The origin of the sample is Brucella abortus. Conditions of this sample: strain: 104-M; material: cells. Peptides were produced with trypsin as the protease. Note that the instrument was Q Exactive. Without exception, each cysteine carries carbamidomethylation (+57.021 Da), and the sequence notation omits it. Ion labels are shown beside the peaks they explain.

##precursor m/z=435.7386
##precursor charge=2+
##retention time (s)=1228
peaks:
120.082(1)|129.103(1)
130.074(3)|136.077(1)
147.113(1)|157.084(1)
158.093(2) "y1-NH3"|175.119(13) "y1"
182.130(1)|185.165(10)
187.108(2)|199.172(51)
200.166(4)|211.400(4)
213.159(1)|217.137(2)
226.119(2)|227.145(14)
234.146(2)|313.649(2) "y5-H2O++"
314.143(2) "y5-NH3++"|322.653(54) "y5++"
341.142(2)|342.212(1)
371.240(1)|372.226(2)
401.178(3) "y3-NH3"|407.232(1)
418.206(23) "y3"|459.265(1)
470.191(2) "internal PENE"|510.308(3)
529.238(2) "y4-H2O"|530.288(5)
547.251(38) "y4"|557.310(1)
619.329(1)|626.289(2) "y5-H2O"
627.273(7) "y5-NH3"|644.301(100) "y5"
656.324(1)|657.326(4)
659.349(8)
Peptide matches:
- LLPENER, 0.99
Modified residues: none
Formula: C37H63N11O13
Monoisotopic mass: 869.4607 Da
Intensity explained: 65%
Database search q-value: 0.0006
From protein: Peptide chain release factor 3 (prfC, Q576Q3)
Residues whose order the peaks leave open: N5-E6